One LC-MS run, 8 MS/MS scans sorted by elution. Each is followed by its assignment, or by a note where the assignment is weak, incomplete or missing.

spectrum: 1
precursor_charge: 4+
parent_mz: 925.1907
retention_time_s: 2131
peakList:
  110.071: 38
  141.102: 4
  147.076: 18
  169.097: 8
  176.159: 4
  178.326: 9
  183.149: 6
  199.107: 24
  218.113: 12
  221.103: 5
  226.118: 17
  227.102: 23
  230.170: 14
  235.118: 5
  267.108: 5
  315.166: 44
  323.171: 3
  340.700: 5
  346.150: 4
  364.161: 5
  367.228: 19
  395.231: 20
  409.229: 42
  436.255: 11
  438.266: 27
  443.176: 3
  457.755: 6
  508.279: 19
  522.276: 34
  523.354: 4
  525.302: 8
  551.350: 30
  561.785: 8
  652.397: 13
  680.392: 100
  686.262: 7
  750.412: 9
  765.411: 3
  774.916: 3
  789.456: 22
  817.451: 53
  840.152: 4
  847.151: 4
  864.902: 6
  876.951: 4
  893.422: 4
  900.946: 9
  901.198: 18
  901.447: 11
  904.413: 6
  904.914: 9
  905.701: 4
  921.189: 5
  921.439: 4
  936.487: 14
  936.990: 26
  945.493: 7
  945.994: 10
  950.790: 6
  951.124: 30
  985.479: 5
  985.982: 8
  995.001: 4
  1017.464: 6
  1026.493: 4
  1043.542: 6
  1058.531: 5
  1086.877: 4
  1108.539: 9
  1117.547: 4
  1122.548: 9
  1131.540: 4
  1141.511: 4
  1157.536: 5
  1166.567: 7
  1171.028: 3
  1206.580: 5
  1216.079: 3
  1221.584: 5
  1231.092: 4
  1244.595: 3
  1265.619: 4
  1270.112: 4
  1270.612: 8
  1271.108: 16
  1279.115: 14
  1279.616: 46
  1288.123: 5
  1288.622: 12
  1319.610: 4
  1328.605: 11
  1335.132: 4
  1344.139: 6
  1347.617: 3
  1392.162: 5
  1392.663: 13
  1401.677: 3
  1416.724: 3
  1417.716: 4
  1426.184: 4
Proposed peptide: [TMT6plex]-HALEHPEPES[Phospho]EQN[Deamidated]GLERPGSGRETPQPIPAQ [0.80]
Precursor neutral mass: 3696.734 Da
Explained peaks:
110.071,imm H
141.102,internal PA-CO
147.076,y1
169.097,internal PA
199.107,internal TP
218.113,y2
226.118,internal PQ
227.102,internal PE
230.170,whole tag
235.118,internal HP
267.108,internal EH
315.166,y3
323.171,internal PQP
340.700,b4^2
346.150,internal EHP-H2O
364.161,internal EHP
367.228,b1
409.229,b5^2
436.255,internal PQPI
438.266,b2
457.755,b6^2
508.279,y5-NH3
522.276,b7^2
523.354,a3
525.302,y5
551.350,b3
652.397,a4
680.392,b4
750.412,y7
789.456,a5
817.451,b5
936.487,y18-H2O^2
936.990,y18-H2O^2 13C
945.493,y18^2
945.994,y18^2 13C
1043.542,b7
1058.531,y20-NH3^2
1122.548,y21-H2O^2
1279.115,y24-H3PO4^2
1392.162,y26-H3PO4^2
1392.663,y26-H3PO4^2 13C
1416.724,y14-H2O
1417.716,y14-NH3

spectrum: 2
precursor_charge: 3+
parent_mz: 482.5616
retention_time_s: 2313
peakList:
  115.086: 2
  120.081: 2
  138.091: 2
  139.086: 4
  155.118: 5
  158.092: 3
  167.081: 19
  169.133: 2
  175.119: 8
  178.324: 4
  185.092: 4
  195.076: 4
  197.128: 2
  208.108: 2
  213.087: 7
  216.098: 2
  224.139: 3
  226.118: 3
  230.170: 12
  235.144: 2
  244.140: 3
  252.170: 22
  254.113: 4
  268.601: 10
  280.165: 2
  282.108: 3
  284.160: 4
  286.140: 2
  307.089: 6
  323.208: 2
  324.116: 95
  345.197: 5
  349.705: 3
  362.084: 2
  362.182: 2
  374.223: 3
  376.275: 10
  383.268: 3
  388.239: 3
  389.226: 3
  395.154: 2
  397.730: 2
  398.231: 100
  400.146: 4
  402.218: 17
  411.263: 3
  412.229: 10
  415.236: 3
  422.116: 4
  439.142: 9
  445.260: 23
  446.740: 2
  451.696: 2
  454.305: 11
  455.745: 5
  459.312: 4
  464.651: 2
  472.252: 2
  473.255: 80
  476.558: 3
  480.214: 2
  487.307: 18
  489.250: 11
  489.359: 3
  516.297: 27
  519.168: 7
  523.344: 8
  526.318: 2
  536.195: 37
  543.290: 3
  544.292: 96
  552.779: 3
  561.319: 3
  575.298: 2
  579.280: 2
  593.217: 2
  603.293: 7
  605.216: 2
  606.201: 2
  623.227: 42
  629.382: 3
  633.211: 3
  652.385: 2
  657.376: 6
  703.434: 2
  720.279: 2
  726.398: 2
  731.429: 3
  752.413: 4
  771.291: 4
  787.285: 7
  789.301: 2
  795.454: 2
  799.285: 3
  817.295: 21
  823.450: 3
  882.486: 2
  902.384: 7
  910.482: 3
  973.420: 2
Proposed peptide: [TMT6plex]-DGAALS[Dehydrated]PSPDC[Methylthio]R [0.90]
PTMs: a TMT 6/10/11-plex tag on the N-terminus, dehydration on S6 and methylthio (MMTS) blocking on C11 | Precursor neutral mass: 1444.663 Da
Explained peaks:
139.086,internal S[Dehydrated]P-CO
158.092,y1-NH3
167.081,internal S[Dehydrated]P
175.119,y1
185.092,internal PS
213.087,internal PD
230.170,whole tag
254.113,internal S[Dehydrated]PS
268.601,y4^2
280.165,internal LS[Dehydrated]P
307.089,y2-NH3
324.116,y2
345.197,b1
362.084,internal PDC[Methylthio]
374.223,a2
395.154,y7^2
402.218,b2
422.116,y3-NH3
439.142,y3
445.260,a3
451.696,y8^2
473.255,b3
476.558,prec-H2O^3
516.297,a4
519.168,y4-NH3
536.195,y4
544.292,b4
605.216,y5-H2O
606.201,y5-NH3
623.227,y5
629.382,a5
657.376,b5
720.279,y6
726.398,b6
771.291,y7-H2O
789.301,y7
795.454,a7
823.450,b7
882.486,a8
902.384,y8
910.482,b8
973.420,y9

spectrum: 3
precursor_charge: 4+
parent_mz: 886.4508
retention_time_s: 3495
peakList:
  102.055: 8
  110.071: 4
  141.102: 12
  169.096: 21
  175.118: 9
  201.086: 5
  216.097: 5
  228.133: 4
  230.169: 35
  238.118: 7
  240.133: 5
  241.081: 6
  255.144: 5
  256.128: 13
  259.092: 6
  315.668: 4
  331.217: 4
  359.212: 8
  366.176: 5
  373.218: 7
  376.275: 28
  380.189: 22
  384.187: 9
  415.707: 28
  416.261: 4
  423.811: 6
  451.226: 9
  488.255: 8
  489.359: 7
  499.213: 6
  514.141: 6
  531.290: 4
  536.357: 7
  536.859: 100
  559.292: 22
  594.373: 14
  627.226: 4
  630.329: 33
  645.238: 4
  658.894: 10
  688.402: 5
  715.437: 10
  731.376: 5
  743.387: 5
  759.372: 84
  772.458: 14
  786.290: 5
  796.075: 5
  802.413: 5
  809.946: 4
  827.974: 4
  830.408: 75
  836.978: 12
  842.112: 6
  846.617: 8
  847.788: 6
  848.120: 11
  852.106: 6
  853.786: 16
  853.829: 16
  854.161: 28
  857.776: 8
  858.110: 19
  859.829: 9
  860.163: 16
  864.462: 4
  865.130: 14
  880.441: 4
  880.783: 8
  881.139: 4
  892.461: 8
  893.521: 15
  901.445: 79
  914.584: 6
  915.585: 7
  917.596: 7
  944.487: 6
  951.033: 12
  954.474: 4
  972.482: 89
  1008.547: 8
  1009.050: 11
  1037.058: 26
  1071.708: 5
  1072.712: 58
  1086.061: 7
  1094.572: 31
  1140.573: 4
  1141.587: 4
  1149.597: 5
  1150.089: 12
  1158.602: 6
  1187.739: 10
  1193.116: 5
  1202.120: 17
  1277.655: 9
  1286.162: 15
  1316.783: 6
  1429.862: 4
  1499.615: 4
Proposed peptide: [TMT6plex]-EEAAEAAAPASQN[Deamidated]GDDLENLEDPEK[TMT6plex]LK[TMT6plex] [0.95]
PTMs: a TMT 6/10/11-plex tag on the N-terminus, deamidation on N13, a TMT 6/10/11-plex tag on K25 and a TMT 6/10/11-plex tag on K27 | Precursor neutral mass: 3541.774 Da
Explained peaks:
102.055,imm E
141.102,internal AP-CO
169.096,internal AP
201.086,internal EA
216.097,internal SQ
228.133,internal NL
230.169,whole tag
238.118,internal PAS-H2O
240.133,internal AAP
256.128,internal PAS
331.217,a1
359.212,b1
376.275,y1
384.187,internal PASQ
423.811,y3^2
488.255,b2
489.359,y2
499.213,internal PASQN[Deamidated]
536.859,y5^2
559.292,b3
594.373,y6^2
630.329,b4
658.894,y7^2
715.437,y8^2
731.376,a5
759.372,b5
772.458,y9^2
802.413,a6
827.974,y10-H2O^2
830.408,b6
836.978,y10^2
846.617,y3
857.776,y19^3
858.110,y19^3 13C
893.521,y11^2
901.445,b7
944.487,a8
951.033,y12^2
954.474,b8-H2O
972.482,b8
1008.547,y13^2
1009.050,y13^2 13C
1037.058,y14^2
1072.712,y5
1086.061,y15-NH3^2
1094.572,y15^2
1140.573,b10
1149.597,y16-H2O^2
1150.089,y16-NH3^2
1158.602,y16^2
1187.739,y6
1193.116,y17-H2O^2
1202.120,y17^2
1277.655,y19-NH3^2
1286.162,y19^2
1316.783,y7
1429.862,y8

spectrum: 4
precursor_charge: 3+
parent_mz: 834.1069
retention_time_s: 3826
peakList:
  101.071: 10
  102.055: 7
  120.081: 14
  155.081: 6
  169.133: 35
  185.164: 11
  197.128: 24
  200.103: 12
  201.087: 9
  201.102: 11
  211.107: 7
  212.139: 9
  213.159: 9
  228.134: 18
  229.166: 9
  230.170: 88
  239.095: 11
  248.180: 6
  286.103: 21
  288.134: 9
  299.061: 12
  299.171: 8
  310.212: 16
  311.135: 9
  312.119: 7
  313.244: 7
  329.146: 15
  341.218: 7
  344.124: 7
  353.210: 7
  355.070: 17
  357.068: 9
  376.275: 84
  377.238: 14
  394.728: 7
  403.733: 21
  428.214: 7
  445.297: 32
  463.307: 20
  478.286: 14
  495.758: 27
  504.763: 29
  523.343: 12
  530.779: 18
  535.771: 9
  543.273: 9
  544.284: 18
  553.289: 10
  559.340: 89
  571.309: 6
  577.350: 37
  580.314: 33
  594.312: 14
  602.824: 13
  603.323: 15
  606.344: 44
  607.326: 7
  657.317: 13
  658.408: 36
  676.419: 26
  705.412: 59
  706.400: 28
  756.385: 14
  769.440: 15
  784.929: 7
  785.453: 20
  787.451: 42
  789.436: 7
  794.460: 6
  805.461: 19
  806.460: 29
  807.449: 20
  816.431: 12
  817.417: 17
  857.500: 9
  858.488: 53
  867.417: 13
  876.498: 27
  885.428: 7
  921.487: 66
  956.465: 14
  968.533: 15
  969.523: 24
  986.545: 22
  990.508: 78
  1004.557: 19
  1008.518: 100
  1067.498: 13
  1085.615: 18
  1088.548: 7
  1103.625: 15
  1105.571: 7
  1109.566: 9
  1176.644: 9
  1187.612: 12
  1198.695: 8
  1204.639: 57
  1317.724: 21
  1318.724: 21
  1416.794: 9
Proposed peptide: [TMT6plex]-FTQVTDSPVLVQAQ[Deamidated]VNS[Phospho]K[TMT6plex] [0.90]
PTMs: a TMT 6/10/11-plex tag on the N-terminus, deamidation on Q14, phosphorylation on S17 and a TMT 6/10/11-plex tag on K18 | Precursor neutral mass: 2499.299 Da
Explained peaks:
101.071,imm Q
120.081,imm F
169.133,internal PV-CO
185.164,internal VL-CO
197.128,internal PV
200.103,internal QA
201.087,internal AQ[Deamidated]
213.159,internal VL
228.134,internal QV
230.170,whole tag
299.171,internal VQA
310.212,internal PVL
329.146,internal QAQ[Deamidated]
341.218,internal LVQ
376.275,y1
377.238,b1
428.214,internal VQAQ[Deamidated]
445.297,y2-H3PO4
478.286,b2
543.273,y2
559.340,y3-H3PO4
606.344,b3
657.317,y3
658.408,y4-H3PO4
705.412,b4
756.385,y4
787.451,y5-H3PO4
789.436,b5-NH3
806.460,b5
858.488,y6-H3PO4
867.417,y5-H2O
885.428,y5
921.487,b6
956.465,y6
986.545,y7-H3PO4
990.508,b7-H2O
1008.518,b7
1067.498,y7-NH3
1085.615,y8-H3PO4
1088.548,b8-NH3
1105.571,b8
1176.644,a9
1187.612,b9-NH3
1198.695,y9-H3PO4
1204.639,b9
1317.724,b10
1318.724,b10 13C
1416.794,b11

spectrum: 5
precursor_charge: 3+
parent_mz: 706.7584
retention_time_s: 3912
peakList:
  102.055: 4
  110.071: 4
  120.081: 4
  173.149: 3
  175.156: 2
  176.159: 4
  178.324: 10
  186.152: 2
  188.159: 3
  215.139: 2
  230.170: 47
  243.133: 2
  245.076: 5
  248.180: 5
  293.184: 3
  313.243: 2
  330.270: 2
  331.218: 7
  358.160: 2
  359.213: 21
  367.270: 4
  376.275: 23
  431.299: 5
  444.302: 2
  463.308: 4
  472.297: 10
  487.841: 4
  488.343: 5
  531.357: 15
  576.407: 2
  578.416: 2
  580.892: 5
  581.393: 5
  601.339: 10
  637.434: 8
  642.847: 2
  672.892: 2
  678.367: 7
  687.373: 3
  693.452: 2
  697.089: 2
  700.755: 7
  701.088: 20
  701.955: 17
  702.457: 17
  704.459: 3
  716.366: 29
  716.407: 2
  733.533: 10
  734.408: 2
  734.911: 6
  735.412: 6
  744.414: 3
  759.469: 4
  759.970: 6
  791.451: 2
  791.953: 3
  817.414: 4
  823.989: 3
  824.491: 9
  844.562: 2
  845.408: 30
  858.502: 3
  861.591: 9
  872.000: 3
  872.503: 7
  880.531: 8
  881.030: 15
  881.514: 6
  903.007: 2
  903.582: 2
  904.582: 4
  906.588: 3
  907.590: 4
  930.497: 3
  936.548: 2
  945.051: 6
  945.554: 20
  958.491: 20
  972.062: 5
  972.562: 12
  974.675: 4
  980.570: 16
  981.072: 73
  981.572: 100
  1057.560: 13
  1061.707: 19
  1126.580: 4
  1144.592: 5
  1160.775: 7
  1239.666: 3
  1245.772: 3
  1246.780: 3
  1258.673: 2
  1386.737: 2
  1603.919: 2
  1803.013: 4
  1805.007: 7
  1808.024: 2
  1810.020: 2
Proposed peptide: [TMT6plex]-Q[Deamidated]LEDELVSLQK[TMT6plex]K[TMT6plex] [0.99]
PTMs: a TMT 6/10/11-plex tag on the N-terminus, deamidation on Q1, a TMT 6/10/11-plex tag on K11 and a TMT 6/10/11-plex tag on K12 | Precursor neutral mass: 2117.253 Da
Explained peaks:
102.055,imm E
230.170,whole tag
331.218,a1
358.160,internal LED
359.213,b1
367.270,y2^2
376.275,y1
431.299,y3^2
444.302,a2
472.297,b2
487.841,y4^2
488.343,y4^2 13C
531.357,y5^2
580.892,y6^2
581.393,y6^2 13C
601.339,b3
637.434,y7^2
700.755,prec-H2O^3
701.088,prec-NH3^3
701.955,y8^2
702.457,y8^2 13C
716.366,b4
733.533,y2
759.469,y9^2
759.970,y9^2 13C
817.414,a5
823.989,y10^2
844.562,y3-NH3
845.408,b5
861.591,y3
872.000,b11^2
880.531,y11^2
881.030,y11^2 13C
930.497,a6
958.491,b6
974.675,y4
1057.560,b7
1061.707,y5
1126.580,b8-H2O
1144.592,b8
1160.775,y6
1239.666,b9-H2O

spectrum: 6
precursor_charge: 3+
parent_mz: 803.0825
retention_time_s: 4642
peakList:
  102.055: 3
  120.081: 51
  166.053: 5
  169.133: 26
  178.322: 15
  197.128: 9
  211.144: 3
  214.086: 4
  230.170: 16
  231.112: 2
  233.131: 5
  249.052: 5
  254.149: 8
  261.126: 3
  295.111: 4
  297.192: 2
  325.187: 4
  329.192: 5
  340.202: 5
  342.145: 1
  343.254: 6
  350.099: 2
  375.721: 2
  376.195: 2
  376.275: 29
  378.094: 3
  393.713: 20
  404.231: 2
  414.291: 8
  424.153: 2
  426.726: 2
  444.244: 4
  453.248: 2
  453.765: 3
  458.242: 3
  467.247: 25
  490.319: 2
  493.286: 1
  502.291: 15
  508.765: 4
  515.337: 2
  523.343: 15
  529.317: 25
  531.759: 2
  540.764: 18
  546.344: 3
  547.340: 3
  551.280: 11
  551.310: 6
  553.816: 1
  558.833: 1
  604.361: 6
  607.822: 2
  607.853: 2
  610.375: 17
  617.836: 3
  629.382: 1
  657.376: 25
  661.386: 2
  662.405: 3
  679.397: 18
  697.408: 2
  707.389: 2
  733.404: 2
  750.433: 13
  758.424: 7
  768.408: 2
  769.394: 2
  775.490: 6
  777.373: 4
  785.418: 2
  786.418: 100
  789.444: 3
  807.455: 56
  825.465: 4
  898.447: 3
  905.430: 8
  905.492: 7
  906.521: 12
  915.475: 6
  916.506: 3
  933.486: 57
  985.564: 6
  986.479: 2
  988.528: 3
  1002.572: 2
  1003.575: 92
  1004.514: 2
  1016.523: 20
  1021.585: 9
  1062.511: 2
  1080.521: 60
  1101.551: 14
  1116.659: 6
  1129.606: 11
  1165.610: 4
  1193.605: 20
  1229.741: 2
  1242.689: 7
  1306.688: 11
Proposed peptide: [TMT6plex]-LAMQEFMILPVGAS[Phospho]SFK[TMT6plex] [0.95]
PTMs: a TMT 6/10/11-plex tag on the N-terminus, phosphorylation on S14 and a TMT 6/10/11-plex tag on K17 | Precursor neutral mass: 2406.226 Da
Explained peaks:
102.055,imm E
120.081,imm F
169.133,internal PV-CO
197.128,internal PV
211.144,internal LP
230.170,whole tag
254.149,internal PVG
325.187,internal PVGA
340.202,y4-H3PO4^2
343.254,b1
375.721,y5-H3PO4^2
376.275,y1
404.231,y6-H3PO4^2
414.291,b2
453.765,y7-H3PO4^2
502.291,y8-H3PO4^2
523.343,y2
551.280,y8^2
558.833,y9-H3PO4^2
607.822,y9^2
610.375,y3
679.397,y4-H3PO4
750.433,y5-H3PO4
777.373,y4
807.455,y6-H3PO4
905.430,y6
906.521,y7-H3PO4
1003.575,y8-H3PO4
1101.551,y8
1116.659,y9-H3PO4
1229.741,y10-H3PO4

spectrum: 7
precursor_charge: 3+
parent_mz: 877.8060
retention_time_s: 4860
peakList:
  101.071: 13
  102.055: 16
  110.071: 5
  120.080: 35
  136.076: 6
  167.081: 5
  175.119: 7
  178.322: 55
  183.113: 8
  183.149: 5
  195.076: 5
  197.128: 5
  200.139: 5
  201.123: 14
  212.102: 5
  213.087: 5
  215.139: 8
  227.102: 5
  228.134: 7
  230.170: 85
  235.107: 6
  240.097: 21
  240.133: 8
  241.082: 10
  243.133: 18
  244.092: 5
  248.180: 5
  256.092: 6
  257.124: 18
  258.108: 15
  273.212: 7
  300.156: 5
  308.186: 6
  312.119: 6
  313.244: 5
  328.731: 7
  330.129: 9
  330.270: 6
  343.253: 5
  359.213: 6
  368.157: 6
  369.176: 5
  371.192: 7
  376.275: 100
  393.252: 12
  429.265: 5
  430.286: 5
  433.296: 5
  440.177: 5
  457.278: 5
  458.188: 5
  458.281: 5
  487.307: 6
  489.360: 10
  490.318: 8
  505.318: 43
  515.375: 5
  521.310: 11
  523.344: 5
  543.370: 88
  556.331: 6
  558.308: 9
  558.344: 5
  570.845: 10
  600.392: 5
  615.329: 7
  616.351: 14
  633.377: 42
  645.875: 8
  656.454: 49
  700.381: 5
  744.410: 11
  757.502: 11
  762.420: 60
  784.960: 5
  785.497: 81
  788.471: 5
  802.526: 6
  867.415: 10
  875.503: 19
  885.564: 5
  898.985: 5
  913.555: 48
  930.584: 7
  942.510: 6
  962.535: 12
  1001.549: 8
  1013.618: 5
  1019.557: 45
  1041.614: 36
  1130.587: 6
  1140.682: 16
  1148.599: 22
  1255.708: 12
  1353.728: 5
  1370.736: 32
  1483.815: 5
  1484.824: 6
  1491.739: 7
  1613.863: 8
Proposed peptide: [TMT6plex]-IK[Lactyl]LEQQVDDLEGSLEQEK[TMT6plex] [0.75]
Precursor neutral mass: 2630.396 Da
Explained peaks:
101.071,imm Q
102.055,imm E
183.113,internal SL-H2O
200.139,internal QV-CO
201.123,internal SL
215.139,internal LE-CO
228.134,internal QV
230.170,whole tag
240.097,internal EQ-H2O
243.133,internal LE
257.124,internal QQ
258.108,internal EQ
300.156,internal LEG
308.186,y3-H2O^2
328.731,b3^2
330.129,internal VDD
343.253,b1
371.192,internal LEQ
376.275,y1
393.252,b4^2
457.278,b5^2
458.188,internal QVDD
487.307,y2-H2O
505.318,y2
515.375,a2
521.310,b6^2
543.370,b2
570.845,b7^2
616.351,y3-NH3
633.377,y3
656.454,b3
744.410,y4-H2O
757.502,a4
762.420,y4
785.497,b4
875.503,y5
885.564,a5
913.555,b5
962.535,y6
1001.549,y7-H2O
1013.618,a6
1019.557,y7
1041.614,b6
1130.587,y8-H2O
1140.682,b7
1148.599,y8
1255.708,b8
1370.736,b9
1483.815,b10
1484.824,b10 13C
1491.739,y11

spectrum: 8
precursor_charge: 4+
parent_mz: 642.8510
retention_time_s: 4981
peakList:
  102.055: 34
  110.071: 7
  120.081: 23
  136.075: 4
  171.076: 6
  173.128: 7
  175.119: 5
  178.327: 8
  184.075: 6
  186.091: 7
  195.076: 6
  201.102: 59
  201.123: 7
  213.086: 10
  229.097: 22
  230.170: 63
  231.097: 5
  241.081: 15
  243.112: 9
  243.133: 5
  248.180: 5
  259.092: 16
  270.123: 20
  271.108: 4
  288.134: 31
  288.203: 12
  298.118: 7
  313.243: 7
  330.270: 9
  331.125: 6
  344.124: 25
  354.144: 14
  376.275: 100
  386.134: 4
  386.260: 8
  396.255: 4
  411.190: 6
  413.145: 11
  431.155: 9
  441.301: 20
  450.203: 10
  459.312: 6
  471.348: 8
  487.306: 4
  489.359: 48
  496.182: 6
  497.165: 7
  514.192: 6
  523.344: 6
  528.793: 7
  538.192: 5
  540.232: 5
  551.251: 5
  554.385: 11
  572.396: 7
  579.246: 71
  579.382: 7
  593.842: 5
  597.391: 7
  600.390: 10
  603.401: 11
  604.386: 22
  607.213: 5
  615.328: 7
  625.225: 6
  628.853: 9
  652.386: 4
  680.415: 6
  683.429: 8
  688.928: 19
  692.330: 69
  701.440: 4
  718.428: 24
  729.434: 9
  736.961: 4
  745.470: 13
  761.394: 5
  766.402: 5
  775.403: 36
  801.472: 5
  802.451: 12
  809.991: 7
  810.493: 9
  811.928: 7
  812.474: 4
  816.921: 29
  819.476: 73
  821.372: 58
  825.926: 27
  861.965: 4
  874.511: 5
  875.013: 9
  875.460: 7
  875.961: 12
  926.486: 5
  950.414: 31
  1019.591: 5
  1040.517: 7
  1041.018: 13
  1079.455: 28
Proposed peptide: [TMT6plex]-C[Methylthio]AELEEELK[TMT6plex]TVTNN[Deamidated]LK[TMT6plex] [0.95]
PTMs: a TMT 6/10/11-plex tag on the N-terminus, methylthio (MMTS) blocking on C1, a TMT 6/10/11-plex tag on K9, deamidation on N14 and a TMT 6/10/11-plex tag on K16 | Precursor neutral mass: 2567.375 Da
Explained peaks:
102.055,imm E
173.128,internal TV-CO
201.123,internal TV
230.170,whole tag
231.097,internal EE-CO
241.081,internal EE-H2O
243.133,internal EL
259.092,internal EE
331.125,internal TNN[Deamidated]
376.275,y1
441.301,internal K[TMT6plex]T-H2O
450.203,b2
459.312,internal K[TMT6plex]T
471.348,y2-H2O
489.359,y2
551.251,a3
554.385,internal LK[TMT6plex]T-H2O
572.396,internal LK[TMT6plex]T
579.246,b3
600.390,internal ELK[TMT6plex]
604.386,y3
680.415,y8-NH3^2
688.928,y8^2
692.330,b4
701.440,internal ELK[TMT6plex]T
718.428,y4
729.434,internal EELK[TMT6plex]
736.961,y9-NH3^2
745.470,y9^2
766.402,b9-H2O^2
775.403,b9^2
801.472,y5-H2O
802.451,y5-NH3
809.991,y10^2
810.493,y10^2 13C
816.921,b10-H2O^2
819.476,y5
821.372,b5
825.926,b10^2
874.511,y11^2
875.013,y11^2 13C
875.460,b11^2
875.961,b11^2 13C
950.414,b6
1019.591,y7
1040.517,b14^2
1041.018,b14^2 13C
1079.455,b7

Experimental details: The biological source of the sample is Mus musculus. Conditions of this sample: strain: C57BL/6J; material: quadriceps muscle; extract: TiO2 phosphopeptide enrichment (acetyl-lysine flow-through); sex: female; mixed groups: young, aged, aged + Corylin, pooled reference. Protease: trypsin. Which instrument? Orbitrap Fusion Lumos.